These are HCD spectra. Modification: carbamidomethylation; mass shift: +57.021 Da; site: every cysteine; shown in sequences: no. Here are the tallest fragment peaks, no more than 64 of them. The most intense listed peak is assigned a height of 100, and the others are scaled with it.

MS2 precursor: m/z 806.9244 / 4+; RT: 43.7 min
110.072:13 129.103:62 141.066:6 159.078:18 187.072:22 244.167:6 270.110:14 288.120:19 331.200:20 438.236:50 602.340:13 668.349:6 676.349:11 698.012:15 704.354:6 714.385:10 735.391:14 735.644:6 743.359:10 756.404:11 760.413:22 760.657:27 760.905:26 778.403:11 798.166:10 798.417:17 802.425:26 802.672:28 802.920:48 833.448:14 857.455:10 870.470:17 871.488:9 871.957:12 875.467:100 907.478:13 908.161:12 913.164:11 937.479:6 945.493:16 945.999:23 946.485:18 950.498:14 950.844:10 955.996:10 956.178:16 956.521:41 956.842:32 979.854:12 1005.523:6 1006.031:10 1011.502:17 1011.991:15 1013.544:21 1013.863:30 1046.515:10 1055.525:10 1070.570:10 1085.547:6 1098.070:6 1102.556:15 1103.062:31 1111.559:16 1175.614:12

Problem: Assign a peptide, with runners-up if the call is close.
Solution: GETAEQLEKVLHFSHTVDSLKPGFKDSPK
How sure: secure
Could also be: none

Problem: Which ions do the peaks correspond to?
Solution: y8 at 875.47; y1-18 at 129.10; y8^2 at 438.24; precursor-17^4+i at 802.92; y25^3+i at 956.52; b20-17^2 at 1103.06; precursor-17^4 at 802.67; precursor-18^4 at 802.43; y17^2+i at 946.00; y7-18 at 760.41; b2 at 187.07; y27^3 at 1013.54; y3 at 331.20; b3 at 288.12; a2 at 159.08; y23^3 at 870.47; b18^2 at 1011.50; y25^3 at 956.18; b20^2 at 1111.56; y17^2 at 945.49; b20-18^2 at 1102.56; b3-18 at 270.11; imm(H) at 110.07; y11^2 at 602.34; y26^3 at 979.85; y16^2 at 871.96; b21^2 at 1175.61; y7 at 778.40; y18^3 at 676.35; y24^3 at 913.16; y18-17^2+i at 1006.03; b19-17^2 at 1046.52; y19^2 at 1070.57; y8-18 at 857.46; y2 at 244.17; b12^2 at 668.35; b10 at 1085.55; y6-17 at 704.35; y18-17^2 at 1005.52

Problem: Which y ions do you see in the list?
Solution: y2, y3, y7, y8, y11, y16, y17, y18, y19, y23, y24, y25, y26 and y27.

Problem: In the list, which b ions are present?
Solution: b2, b3, b10, b12, b18, b20 and b21.

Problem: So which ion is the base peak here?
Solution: The m/z 875.467 peak is y8, meaning the last 8 residues (PGFKDSPK), charge 1+.